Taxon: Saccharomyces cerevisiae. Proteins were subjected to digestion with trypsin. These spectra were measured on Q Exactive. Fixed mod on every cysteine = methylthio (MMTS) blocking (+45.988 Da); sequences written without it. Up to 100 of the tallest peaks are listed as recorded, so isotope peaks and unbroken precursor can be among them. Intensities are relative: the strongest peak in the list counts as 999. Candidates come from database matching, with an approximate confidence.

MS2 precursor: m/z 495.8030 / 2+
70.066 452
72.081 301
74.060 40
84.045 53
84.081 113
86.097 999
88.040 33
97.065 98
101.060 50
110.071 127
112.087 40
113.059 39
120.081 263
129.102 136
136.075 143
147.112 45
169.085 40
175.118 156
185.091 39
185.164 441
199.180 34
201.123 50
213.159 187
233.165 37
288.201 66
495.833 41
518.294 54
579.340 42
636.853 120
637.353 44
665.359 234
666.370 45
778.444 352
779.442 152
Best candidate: VIIFTELR (almost certain)
Formula: C47H79N11O12
Mass error: +0.5 ppm
Backbone bonds with an ion: 5 of 7
Protein: ATP-dependent DNA helicase MPH1 (MPH1, P40562)
Neutral mass: 989.591 Da
Stretches of unproven order: V1-I2, T5-E6
Fragment matches: 86.097 L/I immonium | 185.164 a(2) | 778.444 y(6) | 72.081 V immonium | 120.081 F immonium | 665.359 y(5) | 213.159 b(2) | 175.118 y(1) | 779.442 y(6) isotope | 288.201 y(2) | 518.294 y(4) | 84.045 E-H2O immonium | 74.060 T immonium | 112.087 R-NH3 immonium